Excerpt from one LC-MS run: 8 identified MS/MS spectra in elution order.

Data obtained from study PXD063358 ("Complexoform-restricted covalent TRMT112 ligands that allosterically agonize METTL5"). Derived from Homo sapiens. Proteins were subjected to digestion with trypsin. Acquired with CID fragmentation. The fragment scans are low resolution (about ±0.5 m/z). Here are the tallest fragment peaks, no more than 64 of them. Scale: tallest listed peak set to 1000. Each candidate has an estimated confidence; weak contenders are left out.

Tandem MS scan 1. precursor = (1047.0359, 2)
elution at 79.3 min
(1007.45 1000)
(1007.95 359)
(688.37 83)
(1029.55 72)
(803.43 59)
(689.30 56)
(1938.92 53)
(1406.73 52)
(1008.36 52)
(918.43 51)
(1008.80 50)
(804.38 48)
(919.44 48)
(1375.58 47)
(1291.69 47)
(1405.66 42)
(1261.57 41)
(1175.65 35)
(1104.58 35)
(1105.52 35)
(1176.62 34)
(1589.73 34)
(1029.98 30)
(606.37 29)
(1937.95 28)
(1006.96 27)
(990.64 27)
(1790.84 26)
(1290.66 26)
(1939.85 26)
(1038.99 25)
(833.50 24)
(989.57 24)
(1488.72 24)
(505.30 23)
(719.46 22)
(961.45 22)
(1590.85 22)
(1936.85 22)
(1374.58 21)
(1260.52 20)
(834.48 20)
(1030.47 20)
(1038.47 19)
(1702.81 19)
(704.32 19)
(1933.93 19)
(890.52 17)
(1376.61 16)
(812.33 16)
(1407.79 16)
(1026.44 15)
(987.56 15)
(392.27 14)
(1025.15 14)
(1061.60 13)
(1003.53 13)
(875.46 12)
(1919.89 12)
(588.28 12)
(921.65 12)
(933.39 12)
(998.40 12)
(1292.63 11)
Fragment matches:
y(6)+ 688.37
y(7)+ +D 803.43
y(8)+ +D 918.43
y(10)+ +AD 1104.58
y(12)+ +GV 1260.52
y(13)+ +N 1374.58
b(1)+ +[TMTpro]-S 392.27
b(2)+ +L 505.30
b(3)+ +T 606.37
b(4)+ +I 719.46
b(5)+ +N 833.50
b(6)+ +G 890.52
b(7)+ +V 989.57
b(9)+ +AD 1175.65
b(10)+ +D 1290.66
b(11)+ +D 1405.66
b(13)+ +AL 1589.73
a(7)+ 961.45
b(13)+ iso1 1590.85
Possible sequences:
1) [TMTpro]-SLTINGVADDDALAEER (high)
Elemental formula: C81[13C]7H146N22[15N]2O34; Mass error: -1.7 ppm

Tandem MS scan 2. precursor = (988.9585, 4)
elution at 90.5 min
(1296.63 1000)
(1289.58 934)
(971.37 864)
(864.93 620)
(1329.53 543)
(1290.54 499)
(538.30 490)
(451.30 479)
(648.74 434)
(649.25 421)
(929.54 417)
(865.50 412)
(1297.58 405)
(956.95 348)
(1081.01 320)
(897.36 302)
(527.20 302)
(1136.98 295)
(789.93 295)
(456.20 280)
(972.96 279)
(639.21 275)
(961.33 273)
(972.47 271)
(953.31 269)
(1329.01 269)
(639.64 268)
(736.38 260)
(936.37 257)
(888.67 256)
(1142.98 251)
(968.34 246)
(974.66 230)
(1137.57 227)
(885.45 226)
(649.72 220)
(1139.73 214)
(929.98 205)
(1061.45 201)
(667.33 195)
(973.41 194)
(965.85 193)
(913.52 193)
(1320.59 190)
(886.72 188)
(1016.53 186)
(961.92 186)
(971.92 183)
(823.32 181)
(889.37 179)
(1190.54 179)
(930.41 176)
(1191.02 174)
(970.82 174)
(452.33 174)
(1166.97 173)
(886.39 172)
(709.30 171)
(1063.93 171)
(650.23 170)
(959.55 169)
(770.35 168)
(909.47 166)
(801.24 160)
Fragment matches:
y(1)+ +K[TMTpro] 451.30
y(2)+ +S 538.30
y(4)+ +MT 770.35
y(5)+ +D 885.45
y(9)+ 1296.63
y(9)++ 648.74
y(10)++ +K[TMTpro] 864.93
y(11)++ +E 929.54
y(12)++ +S 972.96
y(13)++ +S 1016.53
y(14)++ +E 1081.01
b(5)+ 456.20
b(6)+ +A 527.20
b(8)+ +NC[Carbamidomethyl] 801.24
b(10)+ +IM[Oxidation] 1061.45
b(12)+ +EV 1289.58
b(18)++ 961.33
b(22)++ 1329.53
b(17)++ or b(9)-NH3+ 897.36
b(11)+ or y(27)+++ 1190.54
y(1)+ iso1 452.33
b(12)+ iso1 1290.54
y(9)+ iso1 1297.58
Possible sequences:
1) [Acetyl]-AAAEAANC[Carbamidomethyl]IM[Oxidation]EVSC[Carbamidomethyl]GQAESSEK[TMTpro]PNAEDMTSK[TMTpro] (very high)
Elemental formula: C147[13C]14H264N40[15N]4O62S4; Mass error: -1.1 ppm

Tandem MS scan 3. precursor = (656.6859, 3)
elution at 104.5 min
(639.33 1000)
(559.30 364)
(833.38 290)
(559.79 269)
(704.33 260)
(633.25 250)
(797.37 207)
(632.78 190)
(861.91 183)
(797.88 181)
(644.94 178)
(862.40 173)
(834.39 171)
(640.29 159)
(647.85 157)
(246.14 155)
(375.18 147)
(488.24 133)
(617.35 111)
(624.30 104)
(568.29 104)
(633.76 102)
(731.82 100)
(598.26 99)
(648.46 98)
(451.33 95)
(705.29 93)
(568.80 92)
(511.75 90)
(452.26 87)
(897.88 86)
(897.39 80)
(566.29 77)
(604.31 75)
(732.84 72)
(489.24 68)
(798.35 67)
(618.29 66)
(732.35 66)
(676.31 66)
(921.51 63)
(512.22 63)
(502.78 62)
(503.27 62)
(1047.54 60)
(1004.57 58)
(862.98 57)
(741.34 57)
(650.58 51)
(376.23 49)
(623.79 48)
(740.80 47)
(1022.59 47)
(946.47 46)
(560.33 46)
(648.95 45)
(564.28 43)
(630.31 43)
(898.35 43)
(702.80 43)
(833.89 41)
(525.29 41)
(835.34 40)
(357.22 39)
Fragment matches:
y(2)+ +AR 246.14
y(3)+ +E 375.18
y(4)+ +L 488.24
y(5)+ +E 617.35
y(6)+ +S 704.33
y(7)+ +E 833.38
y(8)+ +L 946.47
y(9)+ +T 1047.54
y(11)++ +TE 639.33
b(3)+ +[TMTpro]-LSV 604.31
b(6)+ +STE 921.51
b(7)+ +T 1022.59
b(7)++ 511.75
b(8)++ +L 568.29
b(9)++ +E 633.25
b(10)++ +S 676.31
b(12)++ +EL 797.37
b(13)++ +E 861.91
b(14)++ +A 897.88
y(3)-H2O+ 357.22
y(11)-H2O++ 630.31
b(7)-H2O+ 1004.57
b(7)-H2O++ 502.78
b(8)-H2O++ 559.30
b(9)-H2O++ 623.79
y(3)+ iso1 376.23
y(6)+ iso1 705.29
Possible sequences:
1) [TMTpro]-LSVSTETLESELEAR (very high)
Elemental formula: C77[13C]7H143N19[15N]2O32; Mass error: -1.3 ppm

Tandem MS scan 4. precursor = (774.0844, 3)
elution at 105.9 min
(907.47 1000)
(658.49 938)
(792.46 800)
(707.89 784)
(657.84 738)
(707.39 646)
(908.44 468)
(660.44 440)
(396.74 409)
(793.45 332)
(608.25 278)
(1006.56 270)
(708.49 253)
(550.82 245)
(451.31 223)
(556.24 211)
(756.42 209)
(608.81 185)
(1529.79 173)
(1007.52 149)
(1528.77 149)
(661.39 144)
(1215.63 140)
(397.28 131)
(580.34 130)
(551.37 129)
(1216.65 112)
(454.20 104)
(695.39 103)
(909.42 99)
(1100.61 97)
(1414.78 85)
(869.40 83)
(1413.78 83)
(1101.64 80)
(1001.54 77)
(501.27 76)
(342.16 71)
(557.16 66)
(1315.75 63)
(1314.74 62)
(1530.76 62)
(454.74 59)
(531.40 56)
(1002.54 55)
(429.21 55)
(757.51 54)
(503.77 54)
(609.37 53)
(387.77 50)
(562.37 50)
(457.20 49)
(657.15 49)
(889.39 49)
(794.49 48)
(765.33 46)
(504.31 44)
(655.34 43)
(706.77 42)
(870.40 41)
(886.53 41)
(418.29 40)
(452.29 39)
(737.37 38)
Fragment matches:
y(1)+ +K[TMTpro] 451.31
y(2)+ +E 580.34
y(3)+ +D 695.39
y(4)+ +P 792.46
y(4)++ 396.74
y(5)+ +D 907.47
y(5)++ 454.20
y(6)+ +V 1006.56
y(6)++ 503.77
b(1)+ +[TMTpro]-L 418.29
b(2)+ +L 531.40
b(4)+ +EP 757.51
b(5)+ +E 886.53
b(6)+ +D 1001.54
b(7)+ +V 1100.61
b(7)++ 550.82
b(8)+ +D 1215.63
b(8)++ 608.25
b(9)+ +V 1314.74
b(9)++ 657.84
b(10)+ +V 1413.78
b(10)++ 707.89
b(11)+ +D 1528.77
y(2)-H2O+ 562.37
y(5)-H2O+ 889.39
b(3)+ or y(9)++ 660.44
y(1)+ iso1 452.29
y(4)+ iso1 793.45
y(5)+ iso1 908.44
b(6)+ iso1 1002.54
y(6)+ iso1 1007.52
b(7)+ iso1 1101.64
b(8)+ iso1 1216.65
b(9)+ iso1 1315.75
b(10)+ iso1 1414.78
b(11)+ iso1 1529.79
Possible sequences:
1) [TMTpro]-LLEPEDVDVVDPDEK[TMTpro] (very high)
Elemental formula: C90[13C]14H168N18[15N]4O36; Mass error: -1.2 ppm

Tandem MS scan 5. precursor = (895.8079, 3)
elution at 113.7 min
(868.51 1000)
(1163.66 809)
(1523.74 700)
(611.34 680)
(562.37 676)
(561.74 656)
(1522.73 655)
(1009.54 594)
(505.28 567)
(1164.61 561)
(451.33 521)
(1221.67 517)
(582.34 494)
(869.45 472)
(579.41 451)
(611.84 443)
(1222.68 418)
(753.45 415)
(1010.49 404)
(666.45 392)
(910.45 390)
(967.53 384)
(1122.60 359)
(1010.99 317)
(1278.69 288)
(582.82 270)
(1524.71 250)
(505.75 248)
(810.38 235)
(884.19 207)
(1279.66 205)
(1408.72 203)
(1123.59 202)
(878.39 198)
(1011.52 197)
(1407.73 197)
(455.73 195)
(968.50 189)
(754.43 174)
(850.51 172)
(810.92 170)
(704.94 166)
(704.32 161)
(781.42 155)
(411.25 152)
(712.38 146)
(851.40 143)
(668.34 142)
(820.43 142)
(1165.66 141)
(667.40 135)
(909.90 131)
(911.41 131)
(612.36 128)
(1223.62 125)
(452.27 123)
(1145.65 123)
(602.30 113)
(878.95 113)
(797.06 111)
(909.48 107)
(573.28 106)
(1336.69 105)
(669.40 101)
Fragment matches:
y(1)+ +K[TMTpro] 451.33
y(2)+ +Q 579.41
y(3)+ +S 666.45
y(4)+ +S 753.45
y(5)+ +D 868.51
y(6)+ +V 967.53
y(8)+ +PV 1163.66
y(8)++ 582.34
y(9)+ +D 1278.69
b(3)+ +[TMTpro]-SM[Oxidation]E 668.34
b(4)+ +I 781.42
b(5)+ +E 910.45
b(5)++ 455.73
b(7)+ +VL 1122.60
b(8)+ +V 1221.67
b(9)+ +D 1336.69
b(10)+ +A 1407.73
b(10)++ 704.32
b(11)+ +D 1522.73
b(12)++ +P 810.38
b(14)++ +VV 909.90
b(16)++ +DS 1010.99
y(5)-H2O+ 850.51
y(8)-H2O+ 1145.65
b(6)+ or y(16)++ 1009.54
y(1)+ iso1 452.27
y(3)+ iso1 667.40
y(4)+ iso1 754.43
y(5)+ iso1 869.45
b(5)+ iso1 911.41
y(6)+ iso1 968.50
b(7)+ iso1 1123.59
y(8)+ iso1 1164.61
b(8)+ iso1 1222.68
y(9)+ iso1 1279.66
b(10)+ iso1 1408.72
b(11)+ iso1 1523.74
Possible sequences:
1) [TMTpro]-SM[Oxidation]EIEVLVDADPVVDSSQK[TMTpro] (very high)
Elemental formula: C103[13C]14H195N23[15N]4O41S; Mass error: -2.1 ppm

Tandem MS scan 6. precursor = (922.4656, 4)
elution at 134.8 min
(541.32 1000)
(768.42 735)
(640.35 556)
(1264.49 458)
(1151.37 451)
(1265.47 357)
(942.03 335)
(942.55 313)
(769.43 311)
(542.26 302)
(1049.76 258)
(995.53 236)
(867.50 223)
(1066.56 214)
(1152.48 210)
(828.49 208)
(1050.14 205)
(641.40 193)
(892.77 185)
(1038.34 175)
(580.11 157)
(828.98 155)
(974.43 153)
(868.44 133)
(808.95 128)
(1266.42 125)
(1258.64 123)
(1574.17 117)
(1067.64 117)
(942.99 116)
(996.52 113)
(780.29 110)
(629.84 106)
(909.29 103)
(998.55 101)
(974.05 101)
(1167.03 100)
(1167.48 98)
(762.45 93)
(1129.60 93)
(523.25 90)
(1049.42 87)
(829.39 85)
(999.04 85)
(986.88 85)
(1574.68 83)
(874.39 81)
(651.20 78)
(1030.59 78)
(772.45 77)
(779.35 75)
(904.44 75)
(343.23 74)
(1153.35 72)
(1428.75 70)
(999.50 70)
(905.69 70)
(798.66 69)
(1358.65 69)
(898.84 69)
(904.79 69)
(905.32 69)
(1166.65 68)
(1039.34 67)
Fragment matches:
y(3)+ +PAR 343.23
y(5)+ +PT 541.32
y(6)+ +V 640.35
y(7)+ +Q 768.42
y(8)+ +V 867.50
y(9)+ +Q 995.53
y(10)+ +A 1066.56
y(28)+++ 1166.65
b(4)+ 580.11
b(5)+ +A 651.20
b(6)+ +E 780.29
b(7)+ +E 909.29
b(8)+ +E 1038.34
b(9)+ +L 1151.37
b(10)+ +L 1264.49
b(24)++ 1574.17
y(5)-H2O+ 523.25
y(5)+ iso1 542.26
y(6)+ iso1 641.40
y(7)+ iso1 769.43
y(8)+ iso1 868.44
y(9)+ iso1 996.52
b(8)+ iso1 1039.34
y(10)+ iso1 1067.64
b(9)+ iso1 1152.48
b(10)+ iso1 1265.47
Possible sequences:
1) [Acetyl]-M[Oxidation]ENM[Oxidation]AEEELLPLEK[TMTpro]EEVEVAQVQVPTPAR (very high)
Elemental formula: C152[13C]7H261N37[15N]2O56S2; Mass error: -1.6 ppm

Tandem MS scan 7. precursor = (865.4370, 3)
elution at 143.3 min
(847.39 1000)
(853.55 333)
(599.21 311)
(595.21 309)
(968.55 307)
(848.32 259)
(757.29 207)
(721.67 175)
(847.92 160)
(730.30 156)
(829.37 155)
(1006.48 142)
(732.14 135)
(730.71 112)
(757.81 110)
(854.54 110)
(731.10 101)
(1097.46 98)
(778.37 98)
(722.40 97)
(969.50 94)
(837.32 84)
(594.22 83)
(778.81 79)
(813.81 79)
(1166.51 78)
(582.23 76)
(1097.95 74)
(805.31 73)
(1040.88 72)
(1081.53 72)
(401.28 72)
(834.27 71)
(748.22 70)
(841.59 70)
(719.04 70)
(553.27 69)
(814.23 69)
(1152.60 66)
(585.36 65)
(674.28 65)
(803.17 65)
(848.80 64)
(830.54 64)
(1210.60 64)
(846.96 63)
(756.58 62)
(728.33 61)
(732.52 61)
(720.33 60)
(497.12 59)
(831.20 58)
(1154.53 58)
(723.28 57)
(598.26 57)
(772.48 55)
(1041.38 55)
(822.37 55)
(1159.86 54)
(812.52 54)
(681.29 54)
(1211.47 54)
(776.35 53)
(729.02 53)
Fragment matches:
y(3)+ +LLR 401.28
y(6)+ +ELL 756.58
y(7)+ +P 853.55
y(8)+ +D 968.55
y(10)+ +AL 1152.60
b(5)+ 778.37
b(7)+ +DL 1006.48
b(8)+ +C[Carbamidomethyl] 1166.51
b(10)++ +EM[Oxidation] 721.67
b(11)++ +A 757.29
b(12)++ +L 813.81
b(17)++ 1097.46
b(19)++ +LL 1210.60
y(7)+ iso1 854.54
y(8)+ iso1 969.50
Possible sequences:
1) [TMTpro]-GEASEDLC[Carbamidomethyl]EM[Oxidation]ALDPELLLLR (high)
Elemental formula: C104[13C]7H185N25[15N]2O39S2; Mass error: -1.9 ppm

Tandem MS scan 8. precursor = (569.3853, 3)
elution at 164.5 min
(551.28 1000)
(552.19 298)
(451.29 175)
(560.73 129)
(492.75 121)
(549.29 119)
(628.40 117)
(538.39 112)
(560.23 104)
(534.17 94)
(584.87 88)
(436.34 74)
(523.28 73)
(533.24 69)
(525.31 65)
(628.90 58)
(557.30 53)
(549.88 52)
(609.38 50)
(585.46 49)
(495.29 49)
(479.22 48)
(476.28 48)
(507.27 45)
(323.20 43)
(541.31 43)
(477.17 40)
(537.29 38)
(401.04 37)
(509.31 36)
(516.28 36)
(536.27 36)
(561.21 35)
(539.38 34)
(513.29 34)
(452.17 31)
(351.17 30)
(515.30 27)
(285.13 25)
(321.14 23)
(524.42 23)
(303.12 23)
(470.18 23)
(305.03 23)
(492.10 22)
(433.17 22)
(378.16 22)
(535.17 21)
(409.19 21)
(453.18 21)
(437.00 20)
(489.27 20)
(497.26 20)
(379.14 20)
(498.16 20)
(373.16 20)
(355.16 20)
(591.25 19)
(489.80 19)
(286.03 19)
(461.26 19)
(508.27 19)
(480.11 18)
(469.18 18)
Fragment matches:
y(1)+ +K[TMTpro] 451.29
y(2)+ +S 538.39
y(3)+ +A 609.38
b(7)++ 492.75
b(8)++ +L 549.29
b(9)++ +A 584.87
b(10)++ +S 628.40
y(1)+ iso1 452.17
y(2)+ iso1 539.38
Possible sequences:
1) [TMTpro]-IVLGAILLASK[TMTpro] (high)
Elemental formula: C68[13C]14H146N14[15N]4O19; Mass error: -1.3 ppm